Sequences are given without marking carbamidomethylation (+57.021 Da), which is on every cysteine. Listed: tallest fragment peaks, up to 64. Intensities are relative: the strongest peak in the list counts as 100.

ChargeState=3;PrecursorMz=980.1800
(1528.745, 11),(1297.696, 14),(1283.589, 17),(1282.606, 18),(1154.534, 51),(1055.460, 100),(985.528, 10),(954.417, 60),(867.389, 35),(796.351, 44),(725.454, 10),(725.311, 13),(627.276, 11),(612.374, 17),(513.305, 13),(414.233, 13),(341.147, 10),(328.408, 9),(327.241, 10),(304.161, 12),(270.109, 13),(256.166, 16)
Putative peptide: VVGVSAVLGTGLDELFVQVTSAAEEYER, confident, 99%
Chemical formula: C130H208N32O45
Intensity explained: 82%
Backbone bonds with an ion: 14 of 27
Taxon: Homo sapiens
Order taken from the database: V1-G3, V4-A6, G9-E14, F16-V17, E24-Y26, E27-R28
Fragment assignments: 304.161: y2; 725.311: y5; 796.351: y6; 867.389: y7; 954.417: y8; 1055.460: y9; 1154.534: y10; 1282.606: y11; 1528.745: y13; 256.166: b3; 513.305: b6; 612.374: b7; 725.454: b8; 1297.696: b14

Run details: Material from Homo sapiens was analysed. Recorded for this sample: strain: K562; material: cultured cells; fraction: SCX fraction 4; method: Q Exactive, label-free. Proteins were proteolysed with trypsin. The experiment used HCD for fragmentation.